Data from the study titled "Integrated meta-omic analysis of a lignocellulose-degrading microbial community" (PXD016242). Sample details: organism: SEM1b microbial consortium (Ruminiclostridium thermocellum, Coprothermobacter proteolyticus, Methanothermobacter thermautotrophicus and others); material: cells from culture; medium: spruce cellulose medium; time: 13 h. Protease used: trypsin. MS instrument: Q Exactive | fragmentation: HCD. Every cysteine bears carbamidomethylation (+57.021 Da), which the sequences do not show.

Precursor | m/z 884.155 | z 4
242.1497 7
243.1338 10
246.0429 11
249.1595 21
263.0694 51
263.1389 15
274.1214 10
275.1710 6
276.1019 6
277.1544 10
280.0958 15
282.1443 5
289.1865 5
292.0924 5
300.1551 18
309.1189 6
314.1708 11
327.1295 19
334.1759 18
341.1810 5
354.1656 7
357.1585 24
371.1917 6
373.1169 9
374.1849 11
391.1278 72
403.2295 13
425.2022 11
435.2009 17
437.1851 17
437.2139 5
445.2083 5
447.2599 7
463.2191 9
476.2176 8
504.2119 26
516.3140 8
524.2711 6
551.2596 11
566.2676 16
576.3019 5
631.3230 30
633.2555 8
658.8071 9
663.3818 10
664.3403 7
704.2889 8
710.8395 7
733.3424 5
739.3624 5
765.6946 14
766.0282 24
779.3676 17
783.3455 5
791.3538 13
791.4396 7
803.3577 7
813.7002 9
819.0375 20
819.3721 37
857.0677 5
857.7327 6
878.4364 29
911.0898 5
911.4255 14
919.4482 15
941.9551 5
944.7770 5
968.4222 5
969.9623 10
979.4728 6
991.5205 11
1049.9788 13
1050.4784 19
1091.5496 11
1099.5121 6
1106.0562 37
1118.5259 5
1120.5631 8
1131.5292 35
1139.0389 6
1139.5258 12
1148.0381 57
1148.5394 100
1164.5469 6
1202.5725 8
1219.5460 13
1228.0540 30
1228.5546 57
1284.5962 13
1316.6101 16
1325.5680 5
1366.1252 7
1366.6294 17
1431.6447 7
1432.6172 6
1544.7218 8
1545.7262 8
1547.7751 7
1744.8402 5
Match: DM[+15.9949]QLEAVYICPVCGHTVLDNAPDKCPVCGAK
Est. probability: 99%
Mods: oxidation on M2
Chemical formula: C148H237N41O49S5
Theoretical neutral mass: 3532.5917 Da
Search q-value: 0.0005
Taxon: Acetivibrio thermocellus
Neutral mass: 3532.591 Da
Order taken from the database: D1-M2, G14-H15, T16-V17, P22-D23, P26-V27, G29-K31
Fragment assignments: y21++ M+1 at 1148.5394, b3+ at 391.1278, y21++ at 1148.0381, y22++ M+1 at 1228.5546, b2+ at 263.0694, y22+++ M+1 at 819.3721, y10+ at 1131.5292, y6+ at 631.3230, y22++ at 1228.0540, b4+ at 504.2119, y21+++ M+1 at 766.0282, internal CPV at 357.1585, internal YI-CO at 249.1595, y22+++ at 819.0375, y19++ M+1 at 1050.4784, b3-CH4SO+ at 327.1295, internal EAV at 300.1551, internal AVY at 334.1759, y24++ M+1 at 1366.6294, y4+ at 435.2009, internal YIC at 437.1851, y10++ at 566.2676, y12+ at 1316.6101, y8+ at 919.4482, internal VY at 263.1389, y21+++ at 765.6946, y24+++ M+1 at 911.4255, y7+ at 791.3538, y22-NH3++ at 1219.5460, y23++ at 1284.5962, y19++ at 1049.9788, y21-NH3++ at 1139.5258, internal LEA at 314.1708, internal IC at 274.1214, internal LE at 243.1338, internal YI at 277.1544, y18++ at 969.9623, b3-H2O+ at 373.1169, y12++ at 658.8071, internal EAVY at 463.2191, a4+ at 476.2176, b6+ at 704.2889, y14+ M+1 at 1545.7262, y14+ at 1544.7218, b5+ at 633.2555, y11+ at 1202.5725, internal AVYI at 447.2599, b7+ at 803.3577, y24++ at 1366.1252, y13+ at 1431.6447, internal QL at 242.1497, y20++ at 1099.5121, y3+ at 275.1710, y21-H2O++ at 1139.0389, internal M[+15.9949]Q at 276.1019, internal QLE at 371.1917, y24+++ at 911.0898, internal PDK at 341.1810, b7-CH4SO+ at 739.3624, internal EAV-H2O at 282.1443, y16+ at 1744.8402, y20+++ at 733.3424